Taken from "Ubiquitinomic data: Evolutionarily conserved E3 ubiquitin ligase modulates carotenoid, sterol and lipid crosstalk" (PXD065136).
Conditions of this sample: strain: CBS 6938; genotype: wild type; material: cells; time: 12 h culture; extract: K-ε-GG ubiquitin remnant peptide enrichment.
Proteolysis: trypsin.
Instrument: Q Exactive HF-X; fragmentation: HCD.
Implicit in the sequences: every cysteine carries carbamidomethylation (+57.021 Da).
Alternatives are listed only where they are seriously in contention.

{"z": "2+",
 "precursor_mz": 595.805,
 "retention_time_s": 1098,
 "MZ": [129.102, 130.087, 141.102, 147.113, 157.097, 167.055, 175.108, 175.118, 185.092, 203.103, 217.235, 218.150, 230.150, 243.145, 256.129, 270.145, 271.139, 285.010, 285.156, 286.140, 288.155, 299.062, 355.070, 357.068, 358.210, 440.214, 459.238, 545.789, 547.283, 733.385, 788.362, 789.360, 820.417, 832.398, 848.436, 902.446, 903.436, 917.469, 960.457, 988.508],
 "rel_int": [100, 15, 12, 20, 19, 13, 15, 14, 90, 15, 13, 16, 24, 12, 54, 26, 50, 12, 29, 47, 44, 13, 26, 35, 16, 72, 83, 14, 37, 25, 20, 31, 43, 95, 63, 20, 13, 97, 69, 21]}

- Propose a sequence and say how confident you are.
  TTAPSSVSSTPR
ID confidence: high

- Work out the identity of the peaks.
  175.108: a2 | 175.118: y1 | 185.092: b2-H2O | 203.103: b2 | 256.129: b3-H2O | 270.145: internal TAP | 286.140: internal STP | 440.214: b5-H2O | 459.238: y9(2+) | 547.283: y5 | 733.385: y7 | 820.417: y8 | 917.469: y9 | 988.508: y10

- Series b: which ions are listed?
  b2.

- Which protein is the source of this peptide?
  Hap4 transcription factor, heteromerisation domain (A0A0F7SE77), residues 268 to 279.

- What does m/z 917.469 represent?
  The peak at m/z 917.469 is assigned to y9, which represents the last 9 residues (PSSVSSTPR), charge 1+.

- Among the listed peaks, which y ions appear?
  y1, y5, y7, y8, y9 and y10.